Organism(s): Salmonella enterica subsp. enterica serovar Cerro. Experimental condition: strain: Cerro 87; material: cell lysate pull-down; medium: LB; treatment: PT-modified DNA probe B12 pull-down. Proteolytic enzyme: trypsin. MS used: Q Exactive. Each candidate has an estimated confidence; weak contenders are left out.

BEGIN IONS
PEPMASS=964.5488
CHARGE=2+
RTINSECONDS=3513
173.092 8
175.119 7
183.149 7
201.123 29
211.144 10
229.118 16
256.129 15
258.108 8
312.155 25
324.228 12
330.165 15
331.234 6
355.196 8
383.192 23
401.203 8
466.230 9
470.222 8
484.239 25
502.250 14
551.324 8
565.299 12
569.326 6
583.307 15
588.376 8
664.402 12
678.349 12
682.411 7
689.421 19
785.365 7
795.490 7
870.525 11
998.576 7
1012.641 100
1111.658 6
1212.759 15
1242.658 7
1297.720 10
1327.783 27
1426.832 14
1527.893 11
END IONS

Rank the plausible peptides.
1. DITATVDSIPLITGSILAK | 0.99

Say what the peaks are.
y_3 +LAK 331.234, y_6 +GSI 588.376, y_7 +T 689.421, y_10 +PLI 1012.641, y_12 +SI 1212.759, y_13 +D 1327.783, y_13^2+ 664.402, y_15 +TV 1527.893, b_2 +DI 229.118, b_3 +T 330.165, b_4 +A 401.203, b_5 +T 502.250, b_3-18 312.155, b_4-18 383.192, b_5-18 484.239, b_6-18 583.307, b_8-18 785.365, a_2 201.123, TA internal 173.092, IP-28 internal 183.149, IP internal 211.144, IPL internal 324.228, PLITGS internal 569.326

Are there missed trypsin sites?
No missed sites.

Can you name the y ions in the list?
y3, y6, y7, y10, y12, y13 and y15.

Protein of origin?
Thymidine phosphorylase (deoA, Q7CP66, Salmonella typhimurium), residues 172 to 190 (not unique: other genes encoding it, 4).